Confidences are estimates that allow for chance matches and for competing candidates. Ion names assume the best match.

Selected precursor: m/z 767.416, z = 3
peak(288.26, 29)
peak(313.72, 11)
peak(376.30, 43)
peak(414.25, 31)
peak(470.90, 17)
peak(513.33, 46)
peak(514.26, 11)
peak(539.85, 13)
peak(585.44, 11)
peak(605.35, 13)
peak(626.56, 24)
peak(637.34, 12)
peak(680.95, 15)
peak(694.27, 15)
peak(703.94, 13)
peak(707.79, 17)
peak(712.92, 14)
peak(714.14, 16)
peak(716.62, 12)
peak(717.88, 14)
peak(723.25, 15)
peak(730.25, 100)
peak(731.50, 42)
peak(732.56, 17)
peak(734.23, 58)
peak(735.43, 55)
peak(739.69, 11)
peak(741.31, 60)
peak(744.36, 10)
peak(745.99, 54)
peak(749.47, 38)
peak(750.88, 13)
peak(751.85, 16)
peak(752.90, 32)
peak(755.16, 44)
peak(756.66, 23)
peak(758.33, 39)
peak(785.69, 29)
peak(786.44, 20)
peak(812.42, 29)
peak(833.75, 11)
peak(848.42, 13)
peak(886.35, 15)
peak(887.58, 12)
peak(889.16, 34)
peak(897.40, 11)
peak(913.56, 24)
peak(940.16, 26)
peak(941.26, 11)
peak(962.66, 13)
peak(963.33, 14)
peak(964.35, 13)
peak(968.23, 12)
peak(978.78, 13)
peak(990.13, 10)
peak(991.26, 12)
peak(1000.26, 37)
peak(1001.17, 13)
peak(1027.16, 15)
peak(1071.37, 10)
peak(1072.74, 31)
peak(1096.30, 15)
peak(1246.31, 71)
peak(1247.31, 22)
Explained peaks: 313.72 = y3 2+, 376.30 = y1, 513.33 = y2, 585.44 = b9-H2O 2+, 626.56 = y3, 637.34 = y9 2+, 680.95 = y10 2+, 694.27 = b11 2+, 730.25 = b5, 741.31 = y4, 812.42 = y5, 913.56 = y6, 963.33 = b16 2+, 1000.26 = y7, 1001.17 = y7 13C
Proposed peptide: [TMT6plex]-TGNLDPLSC[Carbamidomethyl]ISTADLHK[TMT6plex] - 0.99
Calculated mass: 2299.2248 Da
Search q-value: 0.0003
Protein's organism: Homo sapiens

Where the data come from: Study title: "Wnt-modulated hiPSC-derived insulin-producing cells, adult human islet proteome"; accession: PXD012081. This one is from Homo sapiens. Conditions of this sample: run type: fraction series; material: hiPSC-derived pancreatic endocrine cells and adult pancreatic islets (mixed in TMT pool); extract: basic pH reversed-phase peptide fraction. The proteins had been digested by trypsin. How were the spectra acquired? On Orbitrap Fusion, using CID. Fragment tolerance: 0.5 m/z.